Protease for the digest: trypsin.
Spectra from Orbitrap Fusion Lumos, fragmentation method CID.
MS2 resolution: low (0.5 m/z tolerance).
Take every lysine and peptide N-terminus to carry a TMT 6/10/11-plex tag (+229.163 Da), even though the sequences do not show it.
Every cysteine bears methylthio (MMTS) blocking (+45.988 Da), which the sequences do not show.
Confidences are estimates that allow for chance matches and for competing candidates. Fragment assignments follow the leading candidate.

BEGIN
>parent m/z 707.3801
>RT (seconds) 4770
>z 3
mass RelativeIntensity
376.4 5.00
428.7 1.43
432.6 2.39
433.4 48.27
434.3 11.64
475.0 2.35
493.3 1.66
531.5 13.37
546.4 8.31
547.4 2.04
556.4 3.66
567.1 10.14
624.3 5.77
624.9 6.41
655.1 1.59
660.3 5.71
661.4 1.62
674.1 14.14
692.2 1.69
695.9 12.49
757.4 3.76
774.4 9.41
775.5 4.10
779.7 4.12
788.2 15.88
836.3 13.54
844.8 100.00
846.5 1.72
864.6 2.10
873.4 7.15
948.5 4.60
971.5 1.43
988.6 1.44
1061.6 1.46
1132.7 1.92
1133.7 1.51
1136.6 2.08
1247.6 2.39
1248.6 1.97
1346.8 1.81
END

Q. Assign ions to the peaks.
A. [(376.4, "y1"), (433.4, "y2"), (546.4, "y3"), (660.3, "y4"), (774.4, "y5"), (988.6, "y7"), (556.4, "b3"), (948.5, "b6"), (1061.6, "b7"), (531.5, "b7++"), (1132.7, "b8"), (567.1, "b8++"), (1247.6, "b9"), (624.3, "b9++"), (674.1, "b10++"), (788.2, "b12++"), (844.8, "b13++"), (757.4, "y5-NH3"), (434.3, "y2 isotope"), (547.4, "y3 isotope"), (661.4, "y4 isotope"), (775.5, "y5 isotope"), (1133.7, "b8 isotope"), (1248.6, "b9 isotope")]

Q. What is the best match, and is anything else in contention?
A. QVVDCQLADVNNIGK
Reliability: 99%

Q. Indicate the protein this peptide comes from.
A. Cytosol aminopeptidase (LAP3, P28838), residues 441 to 455.